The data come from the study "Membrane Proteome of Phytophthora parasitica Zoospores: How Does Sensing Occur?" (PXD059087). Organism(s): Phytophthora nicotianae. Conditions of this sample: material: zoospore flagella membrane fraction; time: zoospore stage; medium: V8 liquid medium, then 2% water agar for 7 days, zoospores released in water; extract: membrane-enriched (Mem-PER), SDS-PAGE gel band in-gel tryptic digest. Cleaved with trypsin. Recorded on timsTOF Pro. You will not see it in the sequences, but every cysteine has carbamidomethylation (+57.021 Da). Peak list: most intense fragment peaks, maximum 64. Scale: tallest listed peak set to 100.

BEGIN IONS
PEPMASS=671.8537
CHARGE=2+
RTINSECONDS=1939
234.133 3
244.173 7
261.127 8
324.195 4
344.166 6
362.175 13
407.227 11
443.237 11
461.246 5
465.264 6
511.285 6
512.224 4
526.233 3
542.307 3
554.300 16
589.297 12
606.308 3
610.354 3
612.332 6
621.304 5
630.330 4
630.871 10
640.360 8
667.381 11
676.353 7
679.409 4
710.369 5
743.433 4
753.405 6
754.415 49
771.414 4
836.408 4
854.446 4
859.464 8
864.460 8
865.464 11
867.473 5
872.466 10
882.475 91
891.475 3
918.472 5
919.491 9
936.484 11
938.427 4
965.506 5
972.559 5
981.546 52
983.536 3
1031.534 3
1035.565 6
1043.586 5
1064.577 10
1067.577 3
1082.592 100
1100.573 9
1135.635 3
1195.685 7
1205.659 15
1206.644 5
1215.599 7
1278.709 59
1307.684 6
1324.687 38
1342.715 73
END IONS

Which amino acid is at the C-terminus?
Lysine [K].

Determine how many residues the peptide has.
It contains 11 residues.

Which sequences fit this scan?
M[Oxidation]LTVQSIFYPK (prob. 0.90)

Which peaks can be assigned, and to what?
  407.227 y(3)
  554.300 y(4)
  667.381 y(5)
  754.415 y(6)
  882.475 y(7)
  981.546 y(8)
  1082.592 y(9)
  1195.685 y(10)
  261.127 b(2)
  362.175 b(3)
  461.246 b(4)
  589.297 b(5)
  936.484 b(8)
  864.460 y(7)-H2O
  1064.577 y(9)-H2O
  344.166 b(3)-H2O
  443.237 b(4)-H2O
  612.332 b(6)-CH4SO
  771.414 b(7)-H2O
  918.472 b(8)-H2O
  1342.715 precursor